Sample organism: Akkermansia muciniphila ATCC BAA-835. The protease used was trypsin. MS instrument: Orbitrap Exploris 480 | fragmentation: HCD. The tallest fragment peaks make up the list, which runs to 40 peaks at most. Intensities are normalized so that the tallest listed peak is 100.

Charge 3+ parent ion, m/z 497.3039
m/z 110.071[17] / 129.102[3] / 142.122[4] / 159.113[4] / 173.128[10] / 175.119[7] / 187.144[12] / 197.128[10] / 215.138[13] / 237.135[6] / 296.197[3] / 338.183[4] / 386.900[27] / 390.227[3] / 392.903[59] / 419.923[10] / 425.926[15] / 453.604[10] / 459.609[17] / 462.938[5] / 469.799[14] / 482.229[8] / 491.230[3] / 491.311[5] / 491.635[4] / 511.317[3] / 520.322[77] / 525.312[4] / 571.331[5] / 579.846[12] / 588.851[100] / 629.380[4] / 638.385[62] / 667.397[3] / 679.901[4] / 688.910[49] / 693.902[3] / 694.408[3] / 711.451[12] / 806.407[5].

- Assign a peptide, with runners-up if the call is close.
  ITVHTARPGLVIGR (very strong)

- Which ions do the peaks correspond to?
  - y1, 175.119
- y7, 711.451
- y9^2, 469.799
- y10^2, 520.322
- y11^2, 588.851
- y11^3, 392.903
- y12^2, 638.385
- y12^3, 425.926
- y13^2, 688.910
- y13^3, 459.609
- b2, 215.138
- b7^2, 390.227
- y10-H2O^2, 511.317
- y11-H2O^2, 579.846
- y12-H2O^2, 629.380
- y13-H2O^2, 679.901
- b2-H2O, 197.128
- b3-H2O, 296.197
- a2, 187.144
- int(VH), 237.135
- int(TVH), 338.183
- immonium H, 110.071